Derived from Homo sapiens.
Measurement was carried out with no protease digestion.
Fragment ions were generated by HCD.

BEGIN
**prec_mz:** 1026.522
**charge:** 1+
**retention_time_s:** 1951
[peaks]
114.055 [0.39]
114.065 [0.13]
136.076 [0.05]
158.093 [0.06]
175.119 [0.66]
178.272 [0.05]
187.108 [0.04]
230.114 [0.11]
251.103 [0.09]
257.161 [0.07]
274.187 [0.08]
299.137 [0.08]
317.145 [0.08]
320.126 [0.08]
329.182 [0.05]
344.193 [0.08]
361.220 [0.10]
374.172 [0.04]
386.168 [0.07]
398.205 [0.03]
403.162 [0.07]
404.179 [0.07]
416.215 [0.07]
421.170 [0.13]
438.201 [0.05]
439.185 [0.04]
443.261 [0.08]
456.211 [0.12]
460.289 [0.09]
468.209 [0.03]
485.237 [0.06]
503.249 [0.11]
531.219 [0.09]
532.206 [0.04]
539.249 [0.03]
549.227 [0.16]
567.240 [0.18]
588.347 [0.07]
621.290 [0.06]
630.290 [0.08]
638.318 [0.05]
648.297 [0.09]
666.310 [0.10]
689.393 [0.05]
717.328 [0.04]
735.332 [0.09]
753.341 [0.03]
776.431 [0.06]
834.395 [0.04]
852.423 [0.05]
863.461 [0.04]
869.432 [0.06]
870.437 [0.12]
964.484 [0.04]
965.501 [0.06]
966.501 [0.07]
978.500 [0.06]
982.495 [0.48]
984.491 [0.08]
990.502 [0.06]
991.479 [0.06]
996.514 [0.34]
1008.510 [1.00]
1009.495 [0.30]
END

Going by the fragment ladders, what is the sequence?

Precursor m/z 1026.522, charge 1+, neutral mass 1025.515 Da.

y series | from C-terminus | start H2O + H+ (19.018):
y1 175.119: +156.101 = R
y2 274.187: +99.068 = V
y3 361.220: +87.033 = S
y4 460.289: +99.069 = V
y5 588.347: +128.058 = Q
y6 689.393: +101.046 = T
y7 776.431: +87.038 = S
y8 863.461: +87.030 = S
Interval from the last y ion to the full peptide (MH+): 163.06 = Y

b ladder (N-terminus first), start = proton (1.007):
b2 251.103: +250.096 = a gap that fits C + F, or S + Y (order open)
b4 439.185: +188.082 = a gap that fits S + T (order open)
b5 567.240: +128.055 = Q
b6 666.310: +99.070 = V
b7 753.341: +87.031 = S
From the last b ion to the whole peptide (MH+, less water): 255.17 = a gap that fits R + V (order open)

YSSTQVSVR, calculated mass 1025.514 Da, is the peptide that was matched.

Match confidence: secure, 99%
Labelled peaks: prec-H2O 1008.510; y1 175.119; prec-NH3 1009.495; b5 567.240; b5-H2O 549.227; b4-H2O 421.170; int TQ 230.114; b6 666.310; y3 361.220; y4 460.289; b2 251.103; b7-H2O 735.332; b6-H2O 648.297; int STQ-H2O 299.137; y2 274.187; int STQ 317.145; y4-NH3 443.261; int SSTQ 404.179; y5 588.347; int STQV 416.215; y7 776.431; a6 638.318; y6 689.393; imm Y 136.076; int TQV 329.182; b4 439.185; b8-H2O 834.395; y8 863.461; int VS 187.108; b7 753.341; a5 539.249